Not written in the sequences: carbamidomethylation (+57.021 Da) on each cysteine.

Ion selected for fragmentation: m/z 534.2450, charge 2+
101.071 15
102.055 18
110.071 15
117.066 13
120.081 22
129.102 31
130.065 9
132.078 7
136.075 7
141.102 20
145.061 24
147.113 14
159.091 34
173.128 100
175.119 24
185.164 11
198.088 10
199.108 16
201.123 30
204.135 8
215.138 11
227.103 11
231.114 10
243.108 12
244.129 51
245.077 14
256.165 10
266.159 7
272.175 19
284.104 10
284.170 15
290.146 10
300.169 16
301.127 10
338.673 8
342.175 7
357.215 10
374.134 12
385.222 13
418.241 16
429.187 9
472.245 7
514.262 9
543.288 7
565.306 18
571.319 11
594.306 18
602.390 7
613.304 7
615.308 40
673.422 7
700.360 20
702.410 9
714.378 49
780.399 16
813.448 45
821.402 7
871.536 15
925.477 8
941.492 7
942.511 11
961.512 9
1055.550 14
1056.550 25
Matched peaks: y1 +R (175.119), y2 +D (290.146), y3 +K (418.241), y4 +F (565.306), b3 +(pyro)-QFD (374.134), y5-H2O^2 (338.673), a2 (231.114), imm Q (101.071), imm E (102.055), imm F (120.081)
Interpretation: (pyro)-QFDEFKDR (90%)
Modified residues: cyclisation to pyroglutamate on the N-terminus | Formula: C48H66N12O16 | Bonds covered: 5 of 7 | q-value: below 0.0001 | Observed mass: 1066.475 Da | Order not shown by the fragments: Q1-D3
Likely co-fragmented peptide: SGVLWNQVVTETHK/3 at m/z 533.28, with b2 (145.061), y1 (147.113), b3 (244.129), y2 (284.170), b4 (357.215), y3 (385.222), y4 (514.262), b5 (543.288), y5 (615.308), y6 (714.378), y7 (813.448), y9 (1055.550)

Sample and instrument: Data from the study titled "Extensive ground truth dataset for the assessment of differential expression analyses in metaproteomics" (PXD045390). Proteolysis: trypsin. Instrument: Orbitrap Exploris 480; fragmentation: HCD.